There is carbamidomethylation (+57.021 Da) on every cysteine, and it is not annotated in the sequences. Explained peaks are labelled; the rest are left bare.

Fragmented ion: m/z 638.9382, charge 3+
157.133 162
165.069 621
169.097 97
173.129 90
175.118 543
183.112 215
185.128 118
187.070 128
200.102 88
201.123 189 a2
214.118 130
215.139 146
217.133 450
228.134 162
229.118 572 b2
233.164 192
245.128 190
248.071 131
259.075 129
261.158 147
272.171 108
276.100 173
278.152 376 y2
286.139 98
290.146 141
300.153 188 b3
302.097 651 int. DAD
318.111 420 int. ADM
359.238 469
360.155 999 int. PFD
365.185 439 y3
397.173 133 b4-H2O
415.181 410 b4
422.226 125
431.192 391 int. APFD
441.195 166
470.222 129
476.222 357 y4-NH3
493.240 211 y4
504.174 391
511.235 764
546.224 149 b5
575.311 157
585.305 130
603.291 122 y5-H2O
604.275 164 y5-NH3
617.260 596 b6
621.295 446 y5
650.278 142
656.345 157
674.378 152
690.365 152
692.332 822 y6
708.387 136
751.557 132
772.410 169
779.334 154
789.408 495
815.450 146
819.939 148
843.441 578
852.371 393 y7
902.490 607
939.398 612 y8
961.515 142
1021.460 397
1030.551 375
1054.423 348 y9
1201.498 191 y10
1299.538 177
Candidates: {"LDADMAPFDSCAQQSMK": "very strong, 99%"}
Mods: only the fixed ones; Calculated mass: 1913.7958 Da; Precursor mass error: -1.6 ppm; Explained intensity: 46%; Bonds covered: 14 of 16; Protein match: Probable sugar-binding periplasmic protein (PA3190, Q9HZ48); Protein positions: 344-360; Organism: Pseudomonas aeruginosa; Order not shown by the fragments: L1-D2, M16-K17

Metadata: The sample analysed here came from Pseudomonas aeruginosa PAO1. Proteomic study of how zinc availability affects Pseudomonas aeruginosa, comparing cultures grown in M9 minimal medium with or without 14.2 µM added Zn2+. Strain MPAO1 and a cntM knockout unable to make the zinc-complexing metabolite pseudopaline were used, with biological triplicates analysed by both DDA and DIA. Experimental condition: material: cells; medium: M9 minimal medium; time: 16 h (mid-log phase). Proteins were subjected to digestion with trypsin. MS/MS acquired on Q Exactive.